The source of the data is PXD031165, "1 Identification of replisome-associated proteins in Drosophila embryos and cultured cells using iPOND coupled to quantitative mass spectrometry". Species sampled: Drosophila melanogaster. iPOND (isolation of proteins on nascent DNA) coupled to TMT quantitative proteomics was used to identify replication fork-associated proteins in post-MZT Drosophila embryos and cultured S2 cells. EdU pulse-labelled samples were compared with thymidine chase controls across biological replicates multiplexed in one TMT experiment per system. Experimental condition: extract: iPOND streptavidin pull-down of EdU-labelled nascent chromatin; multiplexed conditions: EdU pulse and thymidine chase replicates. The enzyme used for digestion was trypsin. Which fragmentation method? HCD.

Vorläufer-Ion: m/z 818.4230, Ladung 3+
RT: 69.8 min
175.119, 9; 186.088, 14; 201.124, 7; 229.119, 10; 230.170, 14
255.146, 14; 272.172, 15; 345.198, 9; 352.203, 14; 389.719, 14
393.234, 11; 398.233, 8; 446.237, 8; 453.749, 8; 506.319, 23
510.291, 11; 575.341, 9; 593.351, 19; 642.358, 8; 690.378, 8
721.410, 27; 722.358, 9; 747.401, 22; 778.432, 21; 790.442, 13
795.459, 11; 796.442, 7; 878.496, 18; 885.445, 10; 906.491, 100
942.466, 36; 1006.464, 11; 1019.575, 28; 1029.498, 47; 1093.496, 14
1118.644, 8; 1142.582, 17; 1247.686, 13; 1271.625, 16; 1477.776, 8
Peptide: [+229.1629]-YLSQGQIVEISGGGELM[+15.9949]SSPR
Probability correct: 0.99
Elemental formula: C102[13C]4H174N27[15N]O36S
Mass error: +0.0 ppm
Share of listed intensity explained: 79%
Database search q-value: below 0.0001
Annotation:
175.119, 9 = y1; 186.088, 14 = int(QG); 201.124, 7 = int(LS); 229.119, 10 = int(VE); 230.170, 14 = tag ion
255.146, 14 = y2-17; 272.172, 15 = y2; 345.198, 9 = n/a; 352.203, 14 = n/a; 389.719, 14 = n/a
393.234, 11 = b1; 398.233, 8 = n/a; 446.237, 8 = y4; 453.749, 8 = n/a; 506.319, 23 = b2
510.291, 11 = n/a; 575.341, 9 = b3-18; 593.351, 19 = b3; 642.358, 8 = y6-64; 690.378, 8 = n/a
721.410, 27 = b4; 722.358, 9 = n/a; 747.401, 22 = n/a; 778.432, 21 = b5; 790.442, 13 = n/a
795.459, 11 = n/a; 796.442, 7 = n/a; 878.496, 18 = a6; 885.445, 10 = y9-64; 906.491, 100 = b6
942.466, 36 = y10-64; 1006.464, 11 = y10; 1019.575, 28 = b7; 1029.498, 47 = y11-64; 1093.496, 14 = y11
1118.644, 8 = b8; 1142.582, 17 = y12-64; 1247.686, 13 = b9; 1271.625, 16 = y13-64; 1477.776, 8 = n/a